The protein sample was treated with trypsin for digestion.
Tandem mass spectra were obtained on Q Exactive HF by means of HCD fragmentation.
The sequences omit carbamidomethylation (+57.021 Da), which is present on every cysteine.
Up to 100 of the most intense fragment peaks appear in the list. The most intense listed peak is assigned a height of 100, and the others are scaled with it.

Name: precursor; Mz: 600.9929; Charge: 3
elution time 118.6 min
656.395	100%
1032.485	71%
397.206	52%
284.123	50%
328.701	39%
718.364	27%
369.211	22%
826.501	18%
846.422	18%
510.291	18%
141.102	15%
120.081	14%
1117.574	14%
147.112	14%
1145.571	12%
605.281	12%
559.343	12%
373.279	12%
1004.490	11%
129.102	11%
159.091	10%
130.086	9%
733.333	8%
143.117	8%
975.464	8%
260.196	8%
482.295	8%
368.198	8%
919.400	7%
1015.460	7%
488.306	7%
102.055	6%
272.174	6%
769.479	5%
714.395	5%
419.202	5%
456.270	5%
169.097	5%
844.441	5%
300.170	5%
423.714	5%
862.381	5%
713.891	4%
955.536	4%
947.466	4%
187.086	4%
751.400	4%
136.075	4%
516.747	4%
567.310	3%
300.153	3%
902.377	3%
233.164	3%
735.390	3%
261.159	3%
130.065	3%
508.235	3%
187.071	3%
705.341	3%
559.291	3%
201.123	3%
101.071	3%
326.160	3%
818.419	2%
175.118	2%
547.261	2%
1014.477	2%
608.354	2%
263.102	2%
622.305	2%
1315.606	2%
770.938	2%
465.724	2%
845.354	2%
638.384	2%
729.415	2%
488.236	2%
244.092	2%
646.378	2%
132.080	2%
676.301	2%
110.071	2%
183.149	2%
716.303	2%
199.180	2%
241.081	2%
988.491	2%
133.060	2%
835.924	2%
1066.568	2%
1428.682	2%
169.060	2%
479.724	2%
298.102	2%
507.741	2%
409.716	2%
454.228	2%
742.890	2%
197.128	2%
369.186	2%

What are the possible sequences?
LWRFDQEGLPADLIK 99%

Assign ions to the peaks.
101.071 -> Q immonium | 102.055 -> E immonium | 120.081 -> F immonium | 129.102 -> y(1)-18 | 130.086 -> y(1)-17 | 141.102 -> int(PA-28) | 147.112 -> y(1) | 159.091 -> W immonium | 169.060 -> int(EG-18) | 169.097 -> int(PA) | 187.071 -> int(EG) | 244.092 -> int(DQ) | 260.196 -> y(2) | 263.102 -> int(FD) | 272.174 -> a(2) | 284.123 -> int(PAD) | 300.153 -> int(EGL) | 300.170 -> b(2) | 328.701 -> y(6)^2+ | 373.279 -> y(3) | 397.206 -> int(EGLP) | 419.202 -> int(RFD) | 423.714 -> b(6)^2+ | 456.270 -> b(3) | 479.724 -> b(7)-17^2+ | 488.236 -> b(7)^2+ | 488.306 -> y(4) | 507.741 -> b(8)-18^2+ | 508.235 -> b(8)-17^2+ | 510.291 -> int(PADLI) | 516.747 -> b(8)^2+ | 547.261 -> int(RFDQ) | 559.343 -> y(5) | 605.281 -> int(WRFD) | 638.384 -> y(6)-18 | 656.395 -> y(6) | 718.364 -> b(5) | 742.890 -> y(13)-17^2+ | 751.400 -> y(13)^2+ | 769.479 -> y(7) | 826.501 -> y(8) | 835.924 -> y(14)-17^2+ | 844.441 -> y(14)^2+ | 846.422 -> b(6) | 947.466 -> a(7) | 955.536 -> y(9) | 975.464 -> b(7) | 1004.490 -> a(8) | 1014.477 -> b(8)-18 | 1015.460 -> b(8)-17 | 1032.485 -> b(8) | 1066.568 -> y(10)-17 | 1117.574 -> a(9) | 1145.571 -> b(9) | 1428.682 -> b(12)

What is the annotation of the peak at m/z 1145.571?
m/z 1145.571 corresponds to b(9), i.e. the first 9 residues (LWRFDQEGL), charge 1+.

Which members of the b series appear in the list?
b2, b3, b5, b6, b7, b8, b9 and b12.